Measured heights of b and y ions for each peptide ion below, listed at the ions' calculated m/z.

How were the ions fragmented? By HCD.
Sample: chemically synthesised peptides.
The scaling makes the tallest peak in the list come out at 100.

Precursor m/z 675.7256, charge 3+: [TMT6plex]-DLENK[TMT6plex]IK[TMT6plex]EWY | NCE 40
182.0812	7	y1
345.1971	100	b1
368.1605	4	y2
458.2812	24	b2
529.8160	44	b5(2+)
586.3580	26	b6(2+)
587.3238	40	b3
701.3668	23	b4
719.9266	20	y7(2+)
784.4479	17	y8(2+)
829.5082	17	b8(2+)
840.9899	27	y9(2+)
854.4610	53	y4
967.5450	19	y5
1058.6246	9	b5
1171.7087	6	b6

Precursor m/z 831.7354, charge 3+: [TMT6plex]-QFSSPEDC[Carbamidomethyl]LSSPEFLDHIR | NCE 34
120.0811	2	imm. F
175.1190	12	y1
288.2030	6	y2
358.2288	12	b1
400.7243	4	y6(2+)
425.2619	46	y3
465.2456	2	y7(2+)
505.2972	15	b2
513.7720	38	y8(2+)
540.2889	16	y4
557.2880	13	y9(2+)
592.3292	23	b3
600.8040	3	y10(2+)
653.3729	12	y5
657.3461	1	y11(2+)
679.3613	100	b4
800.4413	28	y6
905.4566	24	b6
929.4839	12	y7
1020.4836	41	b7
1026.5367	69	y8
1113.5687	23	y9
1180.5142	20	b8
1200.6007	38	y10
1293.5983	4	b9
1313.6848	5	y11
1380.6302	4	b10
1467.6624	2	b11

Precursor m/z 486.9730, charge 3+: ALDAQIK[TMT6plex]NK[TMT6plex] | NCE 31
185.1284	16	b2
300.1554	16	b3
371.1925	4	b4
376.2757	23	y1
424.2919	47	y3(2+)
480.8340	42	y4(2+)
490.3187	17	y2
499.2511	4	b5
544.8632	30	y5(2+)
580.3818	37	y6(2+)
637.8953	100	y7(2+)
694.4373	2	y8(2+)

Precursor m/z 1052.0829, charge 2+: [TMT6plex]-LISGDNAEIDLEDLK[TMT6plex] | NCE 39
343.2543	95	b1
376.2757	49	y1
456.3383	49	b2
489.3598	100	y2
543.3704	20	b3
600.3918	6	b4
604.3867	27	y3
715.4188	50	b5
733.4293	14	y4
829.4617	19	b6
846.5134	30	y5
900.4988	15	b7
961.5403	16	y6
1029.5414	28	b8
1074.6244	12	y7
1142.6255	11	b9
1203.6670	5	y8
1257.6525	23	b10
1274.7041	5	y9
1370.7365	4	b11
1388.7471	9	y10
1499.7791	3	b12
1614.8060	9	b13
1647.8275	5	y13

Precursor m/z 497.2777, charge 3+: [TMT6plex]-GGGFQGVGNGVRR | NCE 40
166.1137	2	y2(2+)
175.1190	81	y1
215.6479	1	y3(2+)
244.1586	4	y4(2+)
287.1917	5	b1
301.1801	2	y5(2+)
329.6908	9	y6(2+)
331.2201	4	y2
344.2131	7	b2
379.2250	6	y7(2+)
401.2346	100	b3
407.7357	6	y8(2+)
471.7650	3	y9(2+)
487.3099	5	y4
545.2993	3	y10(2+)
548.3030	85	b4
573.8100	2	y11(2+)
601.3528	8	y5
602.3207	6	y12(2+)
658.3743	38	y6
676.3616	32	b5
733.3831	68	b6
757.4427	4	y7
814.4642	8	y8
832.4515	4	b7
889.4730	4	b8
942.5228	2	y9
1003.5159	2	b9
1060.5374	2	b10
1159.6057	3	b11

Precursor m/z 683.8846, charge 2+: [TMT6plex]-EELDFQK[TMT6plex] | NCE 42
359.2128	48	b1
376.2757	38	y1
488.2554	58	b2
504.3343	23	y2
601.3395	18	b3
651.4027	54	y3
716.3664	100	b4
766.4297	19	y4
863.4348	18	b5
879.5137	14	y5
1008.5563	14	y6

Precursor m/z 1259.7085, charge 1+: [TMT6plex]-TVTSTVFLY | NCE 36
331.2179	56	b1
430.2863	50	b2
531.3340	47	b3
618.3660	61	b4
719.4137	100	b5
818.4821	55	b6
965.5505	32	b7
1078.6345	4	b8

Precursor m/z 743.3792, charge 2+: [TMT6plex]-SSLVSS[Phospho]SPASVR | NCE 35
175.1190	100	y1
274.1874	8	y2
317.2022	35	b1
361.2194	9	y3
404.2343	41	b2
517.3184	65	b3
529.3093	31	y5
616.3867	80	b4

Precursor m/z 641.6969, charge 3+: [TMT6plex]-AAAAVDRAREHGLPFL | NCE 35
132.1019	7	y1
279.1703	33	y2
301.2073	13	b1
372.2444	10	b2
376.2231	70	y3
442.7612	10	b7(2+)
443.2816	10	b3
489.3072	3	y4
514.3187	17	b4
556.3303	20	b9(2+)
598.3384	100	y10(2+)
613.3871	13	b5
620.8516	10	b10(2+)
683.3875	13	y6
689.3810	7	b11(2+)
717.8918	17	b12(2+)
728.4140	37	b6
774.4338	13	b13(2+)
776.4232	3	y14(2+)
811.9417	7	y15(2+)
812.4301	10	y7
1039.5684	7	y9

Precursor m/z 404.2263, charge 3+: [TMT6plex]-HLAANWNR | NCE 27
175.1190	8	y1
184.1182	8	b1(2+)
238.1242	1	y3(2+)
240.6602	40	b2(2+)
276.1788	43	b3(2+)
289.1619	10	y2
295.1457	2	y4(2+)
311.6974	12	b4(2+)
367.2291	100	b1
368.7188	6	b5(2+)
475.2412	22	y3
480.3132	27	b2
551.3503	14	b3
589.2841	32	y4
622.3874	6	b4
660.3212	48	y5
731.3583	15	y6
736.4304	4	b5
844.4424	1	y7

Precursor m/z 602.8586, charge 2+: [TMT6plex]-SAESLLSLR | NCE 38
175.1190	100	y1
288.2030	9	y2
317.2022	21	b1
375.2350	7	y3
388.2393	10	b2
488.3191	4	y4
517.2819	20	b3
601.4032	3	y5
604.3140	31	b4
688.4352	15	y6
717.3980	39	b5
817.4778	4	y7
830.4821	17	b6
888.5149	9	y8
917.5141	15	b7